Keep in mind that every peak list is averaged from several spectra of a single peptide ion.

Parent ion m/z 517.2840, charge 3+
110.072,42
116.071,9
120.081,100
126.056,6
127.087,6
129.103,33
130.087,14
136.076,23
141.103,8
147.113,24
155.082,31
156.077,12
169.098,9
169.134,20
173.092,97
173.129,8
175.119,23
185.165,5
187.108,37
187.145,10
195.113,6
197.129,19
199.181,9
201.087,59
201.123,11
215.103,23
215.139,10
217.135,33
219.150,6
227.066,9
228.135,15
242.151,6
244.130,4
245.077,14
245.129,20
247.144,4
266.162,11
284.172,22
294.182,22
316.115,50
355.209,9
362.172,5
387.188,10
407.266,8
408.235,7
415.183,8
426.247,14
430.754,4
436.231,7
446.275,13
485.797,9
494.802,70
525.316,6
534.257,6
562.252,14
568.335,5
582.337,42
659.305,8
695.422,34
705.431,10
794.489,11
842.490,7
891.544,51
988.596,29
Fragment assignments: 147.113 y_1 | 284.172 y_2 | 355.209 y_3 | 426.247 y_4 | 525.316 y_5 | 582.337 y_6 | 695.422 y_7 | 794.489 y_8 | 891.544 y_9 | 446.275 y_9++ | 988.596 y_10 | 494.802 y_10++ | 568.335 y_11++ | 201.087 b_2 | 316.115 b_3 | 415.183 b_4 | 562.252 b_5 | 659.305 b_6 | 129.103 y_1-H2O | 130.087 y_1-NH3 | 266.162 y_2-H2O | 408.235 y_4-H2O | 173.092 a_2 | 387.188 a_4 | 534.257 a_5 | 169.134 internal PV-CO | 187.108 internal DV-CO | 195.113 internal PP | 197.129 internal PV | 215.103 internal DV | 217.135 internal FP-CO | 219.150 internal VF-CO | 227.066 internal ED-H2O | 228.135 internal GVA | 242.151 internal VAA | 245.077 internal ED | 245.129 internal FP | 247.144 internal VF | 294.182 internal PPV | 362.172 internal DVF | 407.266 internal PPVI | 110.072 immonium H | 120.081 immonium F
Interpretation: AEDVFPPVIGVAAHK [0.99]
Share of listed intensity explained: 82%
Protein match: Protein SopA (sopA, P62556)
Residues: 101-115
Residues the ladder does not order: A1-E2

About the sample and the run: The sample material stems from Escherichia coli. Note that fragmentation was by HCD.